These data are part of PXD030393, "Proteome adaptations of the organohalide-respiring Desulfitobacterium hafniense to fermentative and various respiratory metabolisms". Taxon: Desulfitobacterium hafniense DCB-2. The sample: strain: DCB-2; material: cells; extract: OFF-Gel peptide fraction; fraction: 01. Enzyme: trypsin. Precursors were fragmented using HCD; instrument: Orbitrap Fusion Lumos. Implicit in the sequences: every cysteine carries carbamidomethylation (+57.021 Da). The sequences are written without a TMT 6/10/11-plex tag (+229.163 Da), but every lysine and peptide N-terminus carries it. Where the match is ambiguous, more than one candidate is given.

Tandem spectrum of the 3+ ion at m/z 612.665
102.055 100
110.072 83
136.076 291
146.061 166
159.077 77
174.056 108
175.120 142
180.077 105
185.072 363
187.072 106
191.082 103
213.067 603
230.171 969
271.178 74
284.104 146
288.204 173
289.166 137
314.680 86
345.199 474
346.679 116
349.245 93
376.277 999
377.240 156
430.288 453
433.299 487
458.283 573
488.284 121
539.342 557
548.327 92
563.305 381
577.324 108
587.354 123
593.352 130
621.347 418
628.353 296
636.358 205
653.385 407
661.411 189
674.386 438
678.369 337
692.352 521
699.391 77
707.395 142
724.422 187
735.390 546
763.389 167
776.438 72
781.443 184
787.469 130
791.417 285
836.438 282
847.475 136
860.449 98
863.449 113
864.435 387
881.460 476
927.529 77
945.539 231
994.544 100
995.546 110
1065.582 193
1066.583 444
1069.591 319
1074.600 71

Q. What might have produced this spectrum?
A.
1. SLM(+15.99)DAQGTISVAEIR, near certain

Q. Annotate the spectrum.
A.
m/z 102.055: immonium E
m/z 175.120: y1
m/z 230.171: cleaved tag
m/z 271.178: y2-NH3
m/z 288.204: y2
m/z 430.288: b2
m/z 488.284: y4
m/z 577.324: b3
m/z 587.354: y5
m/z 628.353: b4-CH4SO
m/z 674.386: y6
m/z 692.352: b4
m/z 699.391: b5-CH4SO
m/z 735.390: a5
m/z 763.389: b5
m/z 787.469: y7
m/z 927.529: y9-H2O
m/z 945.539: y9

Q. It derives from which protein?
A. Selenocysteine-specific elongation factor (Dhaf_4266, B8FUK1), residues 584 to 598.

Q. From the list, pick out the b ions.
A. b2, b3, b4 and b5.

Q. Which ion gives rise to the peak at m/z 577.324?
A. The ion at m/z 577.324 is b3, corresponding to the first 3 residues (SLM), charge 1+.

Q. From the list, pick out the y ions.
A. y1, y2, y4, y5, y6, y7 and y9.